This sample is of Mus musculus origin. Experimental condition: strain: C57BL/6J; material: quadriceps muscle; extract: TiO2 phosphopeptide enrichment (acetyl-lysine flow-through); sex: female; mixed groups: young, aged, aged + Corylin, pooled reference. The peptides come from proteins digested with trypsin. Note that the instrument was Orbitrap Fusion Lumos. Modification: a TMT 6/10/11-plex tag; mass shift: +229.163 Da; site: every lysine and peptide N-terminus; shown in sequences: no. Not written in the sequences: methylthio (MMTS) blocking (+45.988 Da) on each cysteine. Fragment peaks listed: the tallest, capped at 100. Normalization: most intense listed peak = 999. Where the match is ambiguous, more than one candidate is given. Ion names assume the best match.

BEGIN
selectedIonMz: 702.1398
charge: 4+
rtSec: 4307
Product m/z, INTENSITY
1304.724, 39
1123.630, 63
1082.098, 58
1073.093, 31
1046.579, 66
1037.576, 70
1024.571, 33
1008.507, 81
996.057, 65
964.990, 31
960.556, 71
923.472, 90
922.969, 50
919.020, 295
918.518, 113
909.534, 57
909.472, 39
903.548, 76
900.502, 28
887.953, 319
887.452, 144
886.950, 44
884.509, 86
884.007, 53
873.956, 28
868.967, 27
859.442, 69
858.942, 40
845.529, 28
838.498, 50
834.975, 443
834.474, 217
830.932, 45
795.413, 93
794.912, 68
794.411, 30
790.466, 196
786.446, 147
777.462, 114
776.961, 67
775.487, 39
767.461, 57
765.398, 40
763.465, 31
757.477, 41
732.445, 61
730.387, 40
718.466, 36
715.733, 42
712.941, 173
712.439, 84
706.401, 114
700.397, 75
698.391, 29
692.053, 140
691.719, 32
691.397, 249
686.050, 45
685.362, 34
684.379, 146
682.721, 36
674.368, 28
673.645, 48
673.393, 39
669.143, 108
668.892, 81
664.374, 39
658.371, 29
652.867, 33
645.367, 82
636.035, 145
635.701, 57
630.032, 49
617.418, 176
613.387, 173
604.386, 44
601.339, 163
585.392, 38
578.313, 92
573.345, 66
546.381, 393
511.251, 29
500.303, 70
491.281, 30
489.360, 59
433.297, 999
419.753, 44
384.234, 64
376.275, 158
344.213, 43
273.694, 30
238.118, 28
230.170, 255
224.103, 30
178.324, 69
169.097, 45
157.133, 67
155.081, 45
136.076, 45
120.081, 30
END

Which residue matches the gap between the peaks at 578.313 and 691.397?
Gap of 113.084 observed, consistent with residue mass 113.084 for leucine or isoleucine (L/I).

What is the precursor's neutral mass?
That works out to 2804.530 Da: (m/z − 1.00728) × 4.

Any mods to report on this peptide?
Yes. To report: phosphorylation on S12.

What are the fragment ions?
376.275: y1 | 433.297: y2 | 546.381: y3 | 273.694: y3++ | 617.418: y4 | 718.466: y5 | 775.487: y6 | 344.213: b1 | 491.281: b2 | 578.313: b3 | 691.397: b4 | 790.466: b5 | 903.548: b6 | 712.439: b8++ | 776.961: b9++ | 834.474: b10++ | 884.007: b11++ | 757.477: y6-H2O | 673.393: b4-H2O | 674.368: b4-NH3 | 918.518: b12-H3PO4++ | 765.398: internal YKED | 120.081: immonium F | 136.076: immonium Y | 230.170: tag ion | 777.462: b9++ isotope | 884.509: b11++ isotope

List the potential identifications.
NFSLVLYKEDVS[Phospho]PGTAIGK - secure, 99%

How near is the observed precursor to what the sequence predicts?
m/z calculated: 702.1406. Resulting error: -1.2 ppm.